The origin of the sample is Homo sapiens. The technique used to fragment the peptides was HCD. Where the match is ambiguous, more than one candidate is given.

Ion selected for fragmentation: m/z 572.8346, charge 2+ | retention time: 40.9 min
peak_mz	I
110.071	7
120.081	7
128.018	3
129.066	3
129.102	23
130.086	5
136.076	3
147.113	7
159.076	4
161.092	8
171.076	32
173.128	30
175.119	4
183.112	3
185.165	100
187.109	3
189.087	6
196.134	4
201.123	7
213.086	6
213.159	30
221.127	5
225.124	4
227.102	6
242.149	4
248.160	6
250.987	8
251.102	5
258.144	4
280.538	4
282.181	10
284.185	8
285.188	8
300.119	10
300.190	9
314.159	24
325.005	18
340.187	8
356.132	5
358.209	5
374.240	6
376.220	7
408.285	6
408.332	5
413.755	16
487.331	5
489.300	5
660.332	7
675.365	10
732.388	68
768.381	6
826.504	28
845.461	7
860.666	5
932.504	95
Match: LVSLGGEIQTK, probability 90%
Mods: none; Elemental formula: C50H89N13O17; Precursor error: +4.1 ppm; Share of listed intensity explained: 60%; Backbone bonds with an ion: 8 of 10; Source protein: Zinc finger protein with KRAB and SCAN domains 4 (ZKSCAN4, Q969J2); Position in protein: 256-266; Taxon: Homo sapiens; Observed mass: 1143.655 Da
Assigned peaks: a(2) (185.165), y(9) (932.504), y(7) (732.388), internal SL-CO (173.128), b(2) (213.159), y(1)-H2O (129.102), y(6) (675.365), b(3)-H2O (282.181), b(3) (300.190), internal SL (201.123), y(3) (376.220), y(1) (147.113), y(2) (248.160), y(4) (489.300), y(3)-H2O (358.209), y(1)-NH3 (130.086), internal SLG (258.144), internal IQ (242.149), internal VS (187.109), internal SL-H2O (183.112)